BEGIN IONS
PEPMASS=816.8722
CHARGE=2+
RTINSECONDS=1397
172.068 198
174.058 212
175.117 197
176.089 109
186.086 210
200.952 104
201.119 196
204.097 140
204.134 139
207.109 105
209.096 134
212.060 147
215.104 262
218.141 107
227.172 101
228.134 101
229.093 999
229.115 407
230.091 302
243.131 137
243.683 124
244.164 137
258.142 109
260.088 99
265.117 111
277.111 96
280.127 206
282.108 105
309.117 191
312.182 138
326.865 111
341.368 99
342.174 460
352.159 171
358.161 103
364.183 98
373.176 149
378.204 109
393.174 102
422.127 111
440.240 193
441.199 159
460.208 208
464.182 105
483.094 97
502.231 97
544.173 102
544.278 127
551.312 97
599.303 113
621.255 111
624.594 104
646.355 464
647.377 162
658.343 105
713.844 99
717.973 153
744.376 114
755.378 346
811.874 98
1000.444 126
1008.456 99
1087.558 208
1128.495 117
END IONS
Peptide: NNLYEDEPFAQHR
P(correct): 99%
Modifications: none; Calculated monoisotopic mass: 1631.7328 Da; Error: -1.8 ppm; Bond coverage: 8 of 12; Precursor neutral mass: 1631.730 Da; Order not shown by the fragments: E5-E7, F9-A10
Annotated peaks:
  175.117 y1
  312.182 y2
  440.240 y3
  658.343 y5
  755.378 y6
  378.204 y6++
  1128.495 y9
  229.093 b2
  342.174 b3
  212.060 b2-NH3

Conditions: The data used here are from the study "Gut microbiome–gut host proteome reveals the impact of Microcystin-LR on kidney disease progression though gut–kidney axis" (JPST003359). The study asks how the cyanotoxin microcystin-LR affects chronic kidney disease progression through the gut–kidney axis, using gut microbiome and gut host proteome profiling. Animals were in four groups: control, microcystin-LR exposure, adenine-induced kidney disease, and adenine plus microcystin-LR, with repeat injections per animal. Experimental condition: treatment: no microcystin-LR. The proteins had been digested by trypsin.